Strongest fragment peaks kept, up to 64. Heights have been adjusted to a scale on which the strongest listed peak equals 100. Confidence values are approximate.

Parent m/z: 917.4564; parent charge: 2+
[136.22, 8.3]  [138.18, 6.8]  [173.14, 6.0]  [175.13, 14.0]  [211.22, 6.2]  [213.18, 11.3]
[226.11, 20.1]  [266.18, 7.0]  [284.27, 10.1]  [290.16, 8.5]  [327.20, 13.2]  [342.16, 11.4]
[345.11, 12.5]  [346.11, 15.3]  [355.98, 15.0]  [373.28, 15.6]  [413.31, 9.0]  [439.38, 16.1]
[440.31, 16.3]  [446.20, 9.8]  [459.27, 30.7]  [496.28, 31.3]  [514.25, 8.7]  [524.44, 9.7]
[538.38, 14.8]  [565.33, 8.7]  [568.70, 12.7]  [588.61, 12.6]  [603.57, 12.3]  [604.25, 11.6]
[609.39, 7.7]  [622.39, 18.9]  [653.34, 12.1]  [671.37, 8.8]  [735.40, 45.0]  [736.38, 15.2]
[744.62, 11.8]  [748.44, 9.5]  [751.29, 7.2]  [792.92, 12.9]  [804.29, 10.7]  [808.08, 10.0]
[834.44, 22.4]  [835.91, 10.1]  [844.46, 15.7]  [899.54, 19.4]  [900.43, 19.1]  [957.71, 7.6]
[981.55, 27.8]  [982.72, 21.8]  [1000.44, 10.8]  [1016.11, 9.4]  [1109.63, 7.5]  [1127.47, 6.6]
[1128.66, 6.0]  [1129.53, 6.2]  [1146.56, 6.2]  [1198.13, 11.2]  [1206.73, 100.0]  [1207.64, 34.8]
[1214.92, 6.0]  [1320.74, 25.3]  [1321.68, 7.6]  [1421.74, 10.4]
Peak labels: 136.22: immonium Y; 175.13: y1; 213.18: b2; 342.16: b3; 346.11: y3; 413.31: b4; 459.27: y4; 496.28: b5-H2O; 514.25: b5; 604.25: y5-H2O or y10++; 622.39: y5; 735.40: y6; 736.38: y6 isotope; 834.44: y7; 981.55: y8; 982.72: y8 isotope; 1000.44: b9; 1109.63: y9; 1206.73: y10; 1207.64: y10 isotope; 1320.74: y11; 1321.68: y11 isotope; 1421.74: y12
Proposed peptide: (pyro)-QTEATNPQFVLYLGNR
Confidence: very high
Modifications: cyclisation to pyroglutamate on the N-terminus; Precursor mass error: -4.1 ppm; Explained intensity: 53%; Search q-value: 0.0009; Protein match: Laminin subunit alpha-5 isoform X1 (lama5, A0AC58IIP2); Species: Danio rerio; Precursor neutral mass: 1832.898 Da

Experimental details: The origin of the sample is Danio rerio. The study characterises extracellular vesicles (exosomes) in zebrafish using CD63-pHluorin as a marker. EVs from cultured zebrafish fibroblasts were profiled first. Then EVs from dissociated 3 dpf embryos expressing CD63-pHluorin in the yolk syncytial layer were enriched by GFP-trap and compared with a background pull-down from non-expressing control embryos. Sample conditions: material: extracellular vesicles. The protease used was trypsin. Peptides were fragmented with HCD and the spectra were recorded on LTQ Orbitrap. Fragment masses are of low resolution, good to about 0.5 m/z.